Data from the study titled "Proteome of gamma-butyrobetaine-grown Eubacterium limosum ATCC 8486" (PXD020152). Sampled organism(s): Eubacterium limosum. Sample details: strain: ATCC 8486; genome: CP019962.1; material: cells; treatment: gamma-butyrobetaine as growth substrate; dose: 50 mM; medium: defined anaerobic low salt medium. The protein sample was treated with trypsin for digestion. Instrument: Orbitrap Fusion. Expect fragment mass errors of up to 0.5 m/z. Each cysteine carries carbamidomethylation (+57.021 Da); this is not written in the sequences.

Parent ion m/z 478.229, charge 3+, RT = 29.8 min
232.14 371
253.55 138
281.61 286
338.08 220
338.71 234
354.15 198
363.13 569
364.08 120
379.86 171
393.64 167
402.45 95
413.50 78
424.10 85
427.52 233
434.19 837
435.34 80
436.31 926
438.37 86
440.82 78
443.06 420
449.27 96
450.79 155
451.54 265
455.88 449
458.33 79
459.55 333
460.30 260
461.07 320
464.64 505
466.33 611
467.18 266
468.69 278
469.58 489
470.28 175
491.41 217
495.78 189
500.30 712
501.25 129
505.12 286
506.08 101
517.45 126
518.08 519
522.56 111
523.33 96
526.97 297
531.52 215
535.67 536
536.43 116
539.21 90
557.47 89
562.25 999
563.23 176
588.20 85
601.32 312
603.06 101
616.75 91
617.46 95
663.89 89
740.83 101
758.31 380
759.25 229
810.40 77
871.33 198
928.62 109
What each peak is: 562.25: y6, 436.31: b7^2, 434.19: y4, 500.30: b9^2, 363.13: y3, 535.67: b10^2, 464.64: b8^2, 455.88: b8-18^2, 758.31: b6, 232.14: y2, 601.32: b11^2, 505.12: y5, 281.61: y6^2, 759.25: b6 isotope, 338.08: y7^2, 491.41: b9-18^2, 531.52: y10^2, 354.15: b3-18, 871.33: b7, 563.23: y6 isotope, 379.86: b6^2, 364.08: y3 isotope, 506.08: y5 isotope, 402.45: y8^2, 435.34: y4 isotope
ID: EEIEEQLGAAMGR
Estimated confidence: confident
Close rivals: none close
Modified residues: none | Chemical formula: C58H97N17O23S | Theoretical neutral mass: 1431.6664 Da | Share of listed intensity explained: 56% | Bond coverage: 8 of 12 | Source protein: V-type ATP synthase subunit D (atpD, A0AAC9QX93) | Protein positions: 52-64 | Taxon: Eubacterium limosum | Measured neutral mass: 1431.665 Da | Order not shown by the fragments: E1-I3, G12-R13